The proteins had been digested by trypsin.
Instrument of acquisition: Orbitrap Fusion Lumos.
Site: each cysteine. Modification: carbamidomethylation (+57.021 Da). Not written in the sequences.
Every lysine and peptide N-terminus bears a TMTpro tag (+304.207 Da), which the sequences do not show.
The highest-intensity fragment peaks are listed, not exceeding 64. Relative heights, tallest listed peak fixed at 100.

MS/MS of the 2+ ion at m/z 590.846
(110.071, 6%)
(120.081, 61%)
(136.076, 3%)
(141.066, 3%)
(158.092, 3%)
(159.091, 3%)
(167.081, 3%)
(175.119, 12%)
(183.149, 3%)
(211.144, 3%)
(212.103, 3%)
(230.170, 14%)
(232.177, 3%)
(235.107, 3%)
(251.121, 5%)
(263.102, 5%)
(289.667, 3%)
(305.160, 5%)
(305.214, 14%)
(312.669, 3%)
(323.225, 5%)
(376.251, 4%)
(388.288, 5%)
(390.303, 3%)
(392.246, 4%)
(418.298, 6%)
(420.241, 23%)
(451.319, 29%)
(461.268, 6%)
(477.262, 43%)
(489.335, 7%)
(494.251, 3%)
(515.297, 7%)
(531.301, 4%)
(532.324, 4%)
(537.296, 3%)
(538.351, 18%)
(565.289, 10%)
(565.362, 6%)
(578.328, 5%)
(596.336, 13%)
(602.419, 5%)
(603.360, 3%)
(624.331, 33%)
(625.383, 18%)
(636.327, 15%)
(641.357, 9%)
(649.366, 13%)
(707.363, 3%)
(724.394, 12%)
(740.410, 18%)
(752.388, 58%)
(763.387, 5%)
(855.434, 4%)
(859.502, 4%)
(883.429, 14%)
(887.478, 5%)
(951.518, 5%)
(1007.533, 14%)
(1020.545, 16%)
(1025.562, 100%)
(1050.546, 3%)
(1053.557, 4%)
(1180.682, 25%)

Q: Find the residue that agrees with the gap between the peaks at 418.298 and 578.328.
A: The two peaks differ by 160.030; this matches cysteine (C) with carbamidomethylation, residue mass 160.031.

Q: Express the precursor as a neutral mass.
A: Taking the proton mass 1.00728 off the m/z and then multiplying by 2 gives 1179.677 Da.

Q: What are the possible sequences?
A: LCAPLFR (secure)

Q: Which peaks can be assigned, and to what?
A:
120.081  F immonium
158.092  y1-17
175.119  y1
305.160  y2-17
305.214  tag ion
390.303  a1
418.298  b1
515.297  y4-17
532.324  y4
578.328  b2
603.360  y5
649.366  b3
763.387  y6
859.502  b5
1180.682  precursor